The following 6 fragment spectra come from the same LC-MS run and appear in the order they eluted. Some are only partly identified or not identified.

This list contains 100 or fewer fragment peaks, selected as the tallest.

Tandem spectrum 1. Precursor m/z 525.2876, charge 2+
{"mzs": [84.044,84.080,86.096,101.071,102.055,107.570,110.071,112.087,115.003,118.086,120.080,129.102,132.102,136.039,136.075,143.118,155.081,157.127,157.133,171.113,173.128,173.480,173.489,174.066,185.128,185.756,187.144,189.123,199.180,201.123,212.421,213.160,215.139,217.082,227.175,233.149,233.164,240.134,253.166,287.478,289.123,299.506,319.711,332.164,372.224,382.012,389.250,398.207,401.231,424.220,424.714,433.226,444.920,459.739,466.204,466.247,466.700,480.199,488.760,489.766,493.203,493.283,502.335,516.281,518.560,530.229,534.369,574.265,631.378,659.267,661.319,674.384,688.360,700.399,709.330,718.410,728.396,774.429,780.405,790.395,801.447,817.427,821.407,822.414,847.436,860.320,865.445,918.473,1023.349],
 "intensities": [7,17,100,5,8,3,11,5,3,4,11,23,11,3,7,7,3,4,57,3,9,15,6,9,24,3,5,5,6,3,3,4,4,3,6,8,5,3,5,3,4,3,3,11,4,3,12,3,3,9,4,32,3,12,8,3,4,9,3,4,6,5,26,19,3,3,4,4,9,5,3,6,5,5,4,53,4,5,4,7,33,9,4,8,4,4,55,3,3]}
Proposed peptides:
  AIM(+15.99)SELRTI (99%)
Precursor mass error: +1.9 ppm
Share of listed intensity explained: 63%
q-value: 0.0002
Species: Homo sapiens
Ion assignments: y1 at 132.102 | y2 at 233.149 | y3 at 389.250 | y4 at 502.335 | y5 at 631.378 | y6 at 718.410 | y7 at 865.445 | y7++ at 433.226 | y8++ at 489.766 | b2 at 185.128 | b3 at 332.164 | b6 at 661.319 | b7 at 817.427 | b8 at 918.473 | b8++ at 459.739 | y2-H2O at 215.139 | y3-NH3 at 372.224 | y6-H2O at 700.399 | y7-CH4SO at 801.447 | y7-H2O at 847.436 | y7-H2O++ at 424.220 | y7-NH3++ at 424.714 | b5-H2O at 530.229 | a2 at 157.133 | p-H2O++ at 516.281 | int SE at 217.082 | imm. E-H2O at 84.044 | imm. L/I at 86.096 | imm. E at 102.055 | imm. R-NH3 at 112.087

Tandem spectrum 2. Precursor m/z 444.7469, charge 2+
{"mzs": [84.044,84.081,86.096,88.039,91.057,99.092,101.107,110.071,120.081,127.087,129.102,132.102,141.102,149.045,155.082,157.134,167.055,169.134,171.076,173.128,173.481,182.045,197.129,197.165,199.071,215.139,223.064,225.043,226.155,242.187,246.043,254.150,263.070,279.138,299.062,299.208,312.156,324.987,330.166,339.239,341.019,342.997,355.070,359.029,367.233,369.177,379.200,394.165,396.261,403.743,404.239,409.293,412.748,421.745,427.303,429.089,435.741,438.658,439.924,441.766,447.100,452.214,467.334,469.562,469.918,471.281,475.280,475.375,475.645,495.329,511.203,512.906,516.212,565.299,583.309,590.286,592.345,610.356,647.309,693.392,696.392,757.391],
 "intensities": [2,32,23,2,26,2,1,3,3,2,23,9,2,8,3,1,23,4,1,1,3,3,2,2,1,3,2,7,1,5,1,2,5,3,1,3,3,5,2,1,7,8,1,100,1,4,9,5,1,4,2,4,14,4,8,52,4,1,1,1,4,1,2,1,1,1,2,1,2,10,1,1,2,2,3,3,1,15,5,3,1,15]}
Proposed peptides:
  KLGPVDM(+15.99)L (99%)
Precursor mass error: +0.7 ppm
Share of listed intensity explained: 34%
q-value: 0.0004
Species: Homo sapiens
Ion assignments: y1 at 132.102 | y2 at 279.138 | y3 at 394.165 | y5 at 590.286 | y6 at 647.309 | b2 at 242.187 | b3 at 299.208 | b4 at 396.261 | b5 at 495.329 | b6 at 610.356 | b7 at 757.391 | b7++ at 379.200 | y2-CH4SO at 215.139 | y3-CH4SO at 330.166 | y6-CH4SO at 583.309 | y7-CH4SO at 696.392 | b6-H2O at 592.345 | b7-CH4SO at 693.392 | a1 at 101.107 | a5 at 467.334 | p-CH4SO++ at 412.748 | p-H2O++ at 435.741 | int GPV at 254.150 | int PVD at 312.156 | int LGPV at 367.233 | int GPVD at 369.177 | imm. K-NH3 at 84.081 | imm. L/I at 86.096 | imm. D at 88.039

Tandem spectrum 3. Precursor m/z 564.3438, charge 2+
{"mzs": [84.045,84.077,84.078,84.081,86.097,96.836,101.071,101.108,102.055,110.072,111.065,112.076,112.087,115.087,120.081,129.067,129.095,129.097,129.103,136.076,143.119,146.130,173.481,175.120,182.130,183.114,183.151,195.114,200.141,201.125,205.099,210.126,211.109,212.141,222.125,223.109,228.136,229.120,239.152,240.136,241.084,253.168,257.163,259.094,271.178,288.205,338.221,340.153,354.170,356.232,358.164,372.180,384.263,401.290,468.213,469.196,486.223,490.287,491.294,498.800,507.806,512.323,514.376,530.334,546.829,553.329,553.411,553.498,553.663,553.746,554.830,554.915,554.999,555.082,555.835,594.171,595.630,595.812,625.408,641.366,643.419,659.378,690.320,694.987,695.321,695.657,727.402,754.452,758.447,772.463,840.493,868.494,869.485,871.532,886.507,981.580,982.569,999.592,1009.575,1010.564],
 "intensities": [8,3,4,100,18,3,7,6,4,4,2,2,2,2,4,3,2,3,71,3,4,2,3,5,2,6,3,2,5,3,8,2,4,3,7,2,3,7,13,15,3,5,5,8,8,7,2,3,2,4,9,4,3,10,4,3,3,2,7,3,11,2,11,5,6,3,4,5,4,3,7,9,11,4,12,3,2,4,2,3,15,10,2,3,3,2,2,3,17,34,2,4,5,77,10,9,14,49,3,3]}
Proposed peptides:
  KQVEEILRL (99%)
Precursor mass error: +1.8 ppm
Share of listed intensity explained: 62%
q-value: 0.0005
Species: Homo sapiens
Ion assignments: y2 at 288.205 | y3 at 401.290 | y4 at 514.376 | y5 at 643.419 | y6 at 772.463 | y7 at 871.532 | y8 at 999.592 | b2 at 257.163 | b3 at 356.232 | b6 at 727.402 | b7 at 840.493 | b8++ at 498.800 | y2-NH3 at 271.178 | y3-NH3 at 384.263 | y5-H2O at 625.408 | y6-H2O at 754.452 | y8-H2O at 981.580 | y8-NH3 at 982.569 | y8-H2O++ at 491.294 | b2-H2O at 239.152 | b2-NH3 at 240.136 | b3-H2O at 338.221 | b8-NH3++ at 490.287 | a1 at 101.108 | p-NH3++ at 555.835 | int QV-CO at 200.141 | int VE-CO at 201.125 | int VE-H2O at 211.109 | int QV at 228.136 | int VE at 229.120 | int EE-H2O at 241.084 | int EE at 259.094 | int VEE-H2O at 340.153 | int EEI-H2O at 354.170 | int VEE at 358.164 | int EEI at 372.180 | int QVEE at 486.223 | int EILR at 512.323 | imm. E-H2O at 84.045 | imm. K-NH3 at 84.081 | imm. L/I at 86.097 | imm. Q at 101.071 | imm. E at 102.055 | imm. R-NH3 at 112.087

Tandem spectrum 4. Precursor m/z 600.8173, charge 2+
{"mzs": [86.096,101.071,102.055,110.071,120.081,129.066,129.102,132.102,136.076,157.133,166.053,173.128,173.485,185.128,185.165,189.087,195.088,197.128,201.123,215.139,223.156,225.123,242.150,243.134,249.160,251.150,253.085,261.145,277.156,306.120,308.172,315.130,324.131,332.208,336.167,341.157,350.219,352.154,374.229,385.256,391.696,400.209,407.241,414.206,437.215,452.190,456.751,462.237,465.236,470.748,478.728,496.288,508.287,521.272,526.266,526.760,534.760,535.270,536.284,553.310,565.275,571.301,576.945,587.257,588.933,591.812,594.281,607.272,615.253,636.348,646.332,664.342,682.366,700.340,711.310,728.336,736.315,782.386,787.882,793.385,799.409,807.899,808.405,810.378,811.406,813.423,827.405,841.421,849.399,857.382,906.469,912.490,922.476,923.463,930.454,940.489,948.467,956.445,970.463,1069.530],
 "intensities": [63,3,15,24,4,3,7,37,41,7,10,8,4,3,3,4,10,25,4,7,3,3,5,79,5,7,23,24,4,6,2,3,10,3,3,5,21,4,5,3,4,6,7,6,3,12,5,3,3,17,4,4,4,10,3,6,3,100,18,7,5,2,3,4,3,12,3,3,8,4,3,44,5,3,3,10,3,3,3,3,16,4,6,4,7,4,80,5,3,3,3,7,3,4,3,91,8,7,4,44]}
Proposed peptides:
  VLHGEQYLEL (99%)
Precursor mass error: +1.2 ppm
Share of listed intensity explained: 75%
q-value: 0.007
Species: Homo sapiens
Ion assignments: y1 at 132.102 | y2 at 261.145 | y3 at 374.229 | b3 at 350.219 | b4 at 407.241 | b5 at 536.284 | b6 at 664.342 | b7 at 827.405 | b7++ at 414.206 | b8 at 940.489 | b8++ at 470.748 | b9 at 1069.530 | b9++ at 535.270 | y2-H2O at 243.134 | y8-H2O at 970.463 | b3-H2O at 332.208 | b6-H2O at 646.332 | b7-NH3 at 810.378 | b8-H2O at 922.476 | b8-NH3 at 923.463 | b8-NH3++ at 462.237 | b9-H2O++ at 526.266 | b9-NH3++ at 526.760 | a2 at 185.165 | a5 at 508.287 | a6 at 636.348 | a7 at 799.409 | a8 at 912.490 | p-H2O++ at 591.812 | int HG at 195.088 | int LH-CO at 223.156 | int YL-CO at 249.160 | int LH at 251.150 | int YL at 277.156 | int HGE-H2O at 306.120 | int LHG at 308.172 | int GEQ at 315.130 | int HGE at 324.131 | int LHGE at 437.215 | int HGEQ at 452.190 | imm. L/I at 86.096 | imm. Q at 101.071 | imm. E at 102.055 | imm. H at 110.071 | imm. Y at 136.076
Probable second peptide in the scan: SLYNEELVSM(+15.99)/2 at m/z 600.78, with y1 at 166.053 | b2 at 201.123 | y2 at 253.085 | y3 at 352.154 | y4 at 465.236 | y5 at 594.281 | b5 at 607.272 | b6 at 736.315 | b7 at 849.399 | b8 at 948.467

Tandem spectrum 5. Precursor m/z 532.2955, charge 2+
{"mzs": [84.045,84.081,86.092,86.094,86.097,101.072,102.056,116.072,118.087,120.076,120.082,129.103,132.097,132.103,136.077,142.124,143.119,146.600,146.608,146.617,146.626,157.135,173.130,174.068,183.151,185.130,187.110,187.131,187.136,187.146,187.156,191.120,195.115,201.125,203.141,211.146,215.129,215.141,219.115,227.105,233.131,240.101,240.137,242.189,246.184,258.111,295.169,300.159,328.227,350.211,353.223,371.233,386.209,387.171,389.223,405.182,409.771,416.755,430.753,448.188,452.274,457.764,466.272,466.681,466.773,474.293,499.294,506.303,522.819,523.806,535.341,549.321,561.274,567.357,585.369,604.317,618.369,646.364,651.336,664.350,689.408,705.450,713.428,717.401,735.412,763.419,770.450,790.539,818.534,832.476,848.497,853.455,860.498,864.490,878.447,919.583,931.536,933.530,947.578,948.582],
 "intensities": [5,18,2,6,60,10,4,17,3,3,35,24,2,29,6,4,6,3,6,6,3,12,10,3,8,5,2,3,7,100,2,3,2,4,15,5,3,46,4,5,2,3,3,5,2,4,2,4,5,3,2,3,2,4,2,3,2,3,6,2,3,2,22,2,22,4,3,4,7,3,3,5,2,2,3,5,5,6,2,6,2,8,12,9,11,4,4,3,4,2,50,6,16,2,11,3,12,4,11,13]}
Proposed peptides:
  PLFAEPYKV (35%)
Ion assignments: y1 at 118.087 | y2 at 246.184 | y4 at 506.303 | y7 at 853.455 | b2 at 211.146 | a2 at 183.151 | imm. E-H2O at 84.045 | imm. K-NH3 at 84.081 | imm. L/I at 86.097 | imm. E at 102.056 | imm. F at 120.082 | imm. Y at 136.077
Probable second peptide in the scan: TIIKEQFAL/2 at m/z 531.81, with y1 at 132.103 | y2 at 203.141 | b2 at 215.141 | b3 at 328.227 | y3 at 350.211 | b5 at 585.369 | b6 at 713.428 | y6 at 735.412 | y7 at 848.497 | b7 at 860.498 | b8 at 931.536

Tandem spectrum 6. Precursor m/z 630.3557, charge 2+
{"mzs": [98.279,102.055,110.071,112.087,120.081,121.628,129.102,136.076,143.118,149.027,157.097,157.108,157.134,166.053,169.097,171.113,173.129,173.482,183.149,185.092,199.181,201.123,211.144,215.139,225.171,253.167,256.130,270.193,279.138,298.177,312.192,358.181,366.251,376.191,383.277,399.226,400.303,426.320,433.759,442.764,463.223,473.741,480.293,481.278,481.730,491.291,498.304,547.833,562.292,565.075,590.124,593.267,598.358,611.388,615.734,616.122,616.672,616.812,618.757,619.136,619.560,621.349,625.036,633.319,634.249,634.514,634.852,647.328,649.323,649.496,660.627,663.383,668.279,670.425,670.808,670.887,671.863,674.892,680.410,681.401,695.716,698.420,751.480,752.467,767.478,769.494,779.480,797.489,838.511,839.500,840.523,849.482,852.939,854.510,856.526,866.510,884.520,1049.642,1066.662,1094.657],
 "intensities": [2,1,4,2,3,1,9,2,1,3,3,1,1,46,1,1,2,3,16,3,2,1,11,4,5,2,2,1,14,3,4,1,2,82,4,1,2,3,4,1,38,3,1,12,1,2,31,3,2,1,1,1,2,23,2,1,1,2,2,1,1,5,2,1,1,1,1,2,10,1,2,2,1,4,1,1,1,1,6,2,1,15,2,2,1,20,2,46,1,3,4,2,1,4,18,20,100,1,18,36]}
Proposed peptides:
  RLLDISVSPLM(+15.99) (99%)
Precursor mass error: +1.1 ppm
Share of listed intensity explained: 85%
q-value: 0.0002
Species: Homo sapiens
Ion assignments: y1 at 166.053 | y2 at 279.138 | y3 at 376.191 | y4 at 463.223 | y5 at 562.292 | y6 at 649.323 | b2 at 270.193 | b3 at 383.277 | b4 at 498.304 | b5 at 611.388 | b6 at 698.420 | b7 at 797.489 | b8 at 884.520 | b8++ at 442.764 | b9++ at 491.291 | b10 at 1094.657 | b10++ at 547.833 | y1-CH4SO at 102.055 | y2-CH4SO at 215.139 | y3-CH4SO at 312.192 | y3-H2O at 358.181 | y4-CH4SO at 399.226 | b2-NH3 at 253.167 | b3-NH3 at 366.251 | b4-H2O at 480.293 | b4-NH3 at 481.278 | b6-H2O at 680.410 | b6-NH3 at 681.401 | b7-H2O at 779.480 | b8-H2O at 866.510 | b8-H2O++ at 433.759 | a6 at 670.425 | a7 at 769.494 | a8 at 856.526 | a10 at 1066.662 | p-CH4SO++ at 598.358 | p-H2O++ at 621.349 | int SP-CO at 157.097 | int IS-CO at 173.129 | int PL-CO at 183.149 | int SP at 185.092 | int IS at 201.123 | int PL at 211.144 | int SPL at 298.177 | imm. R-NH3 at 112.087

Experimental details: Sample source (organism): Homo sapiens. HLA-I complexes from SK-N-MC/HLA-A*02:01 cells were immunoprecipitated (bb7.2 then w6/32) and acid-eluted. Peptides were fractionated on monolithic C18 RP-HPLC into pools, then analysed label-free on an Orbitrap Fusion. Experimental condition: run type: fraction series; strain: SK-N-MC expressing HLA-A*02:01; material: cells; health: Ewing sarcoma; treatment: interferon gamma; dose: 100 IU/mL; time: 24 h; extract: HLA class I peptides (bb7.2 immunoprecipitation); fraction: 3. The analysis was done without digesting the sample with a protease. The instrument was Orbitrap Fusion, and the fragmentation method was HCD.